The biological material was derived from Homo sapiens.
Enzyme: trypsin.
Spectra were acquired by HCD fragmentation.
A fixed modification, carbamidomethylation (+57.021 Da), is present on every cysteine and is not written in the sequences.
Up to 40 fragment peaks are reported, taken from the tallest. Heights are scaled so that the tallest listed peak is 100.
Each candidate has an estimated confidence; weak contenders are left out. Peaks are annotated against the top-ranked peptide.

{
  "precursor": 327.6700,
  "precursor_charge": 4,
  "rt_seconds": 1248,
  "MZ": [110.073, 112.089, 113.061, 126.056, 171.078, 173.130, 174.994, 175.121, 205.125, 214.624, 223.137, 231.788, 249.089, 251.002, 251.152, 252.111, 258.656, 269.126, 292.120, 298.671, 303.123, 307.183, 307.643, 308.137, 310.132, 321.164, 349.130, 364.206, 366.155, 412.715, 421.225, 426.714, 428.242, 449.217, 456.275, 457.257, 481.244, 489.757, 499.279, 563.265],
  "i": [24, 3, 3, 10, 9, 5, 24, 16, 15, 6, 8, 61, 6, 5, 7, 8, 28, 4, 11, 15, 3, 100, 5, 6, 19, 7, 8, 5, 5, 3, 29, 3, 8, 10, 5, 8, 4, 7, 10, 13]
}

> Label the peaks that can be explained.
175.12 y1 +R
223.14 y3²⁺ +NR
258.66 y4²⁺ +A
307.18 y5²⁺ +P
205.13 y5³⁺
364.21 y6²⁺ +N
421.23 y7²⁺ +N
489.76 y8²⁺ +H
428.24 y3-NH3
214.62 y3-NH3²⁺
499.28 y4-NH3
298.67 y5-NH3²⁺
412.72 y7-NH3²⁺
481.24 y8-NH3²⁺
449.22 b4-H2O
563.27 b5-H2O
251.15 internal-LH
252.11 internal-HN
366.16 internal-HNN
110.07 immonium H
112.09 immonium R-NH3

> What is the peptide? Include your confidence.
1. ESLHNNPANRR - 90%